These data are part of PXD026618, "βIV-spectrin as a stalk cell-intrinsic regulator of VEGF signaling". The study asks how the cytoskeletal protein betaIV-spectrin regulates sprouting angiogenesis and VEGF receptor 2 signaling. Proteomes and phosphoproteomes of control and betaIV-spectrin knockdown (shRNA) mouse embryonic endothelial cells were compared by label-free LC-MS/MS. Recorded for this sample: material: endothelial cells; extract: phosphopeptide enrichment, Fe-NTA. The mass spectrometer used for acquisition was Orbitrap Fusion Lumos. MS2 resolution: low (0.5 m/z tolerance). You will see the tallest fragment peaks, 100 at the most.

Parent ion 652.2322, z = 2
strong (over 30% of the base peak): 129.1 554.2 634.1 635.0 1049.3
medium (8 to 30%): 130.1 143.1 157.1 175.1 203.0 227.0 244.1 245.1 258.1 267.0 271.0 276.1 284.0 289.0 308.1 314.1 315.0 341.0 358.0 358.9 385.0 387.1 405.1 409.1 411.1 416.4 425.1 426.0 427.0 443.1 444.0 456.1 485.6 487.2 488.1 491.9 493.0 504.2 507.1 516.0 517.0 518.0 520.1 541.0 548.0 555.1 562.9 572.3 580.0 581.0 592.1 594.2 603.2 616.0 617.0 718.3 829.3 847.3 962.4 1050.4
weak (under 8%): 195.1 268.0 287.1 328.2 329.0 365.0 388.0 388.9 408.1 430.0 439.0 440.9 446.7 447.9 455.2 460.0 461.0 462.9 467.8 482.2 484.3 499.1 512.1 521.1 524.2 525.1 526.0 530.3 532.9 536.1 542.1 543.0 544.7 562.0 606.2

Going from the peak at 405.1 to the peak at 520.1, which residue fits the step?
The two peaks differ by 115.0; this matches aspartate (D), residue mass 115.0.

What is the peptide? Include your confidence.
1) GVSDEDT(ph)DEEK	95%

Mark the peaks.
129.1 (a2), 1049.3 (y9-H3PO4), 157.1 (b2), 405.1 (y3), 718.3 (y6-H3PO4), 603.2 (b6 or y5-H3PO4), 847.3 (y7-H3PO4), 1050.4 (y9-H3PO4 iso1), 520.1 (y4), 358.9 (b4), 276.1 (y2), 962.4 (y8-H3PO4), 341.0 (b4-H2O), 258.1 (y2-H2O), 244.1 (b3), 521.1 (y4 iso1)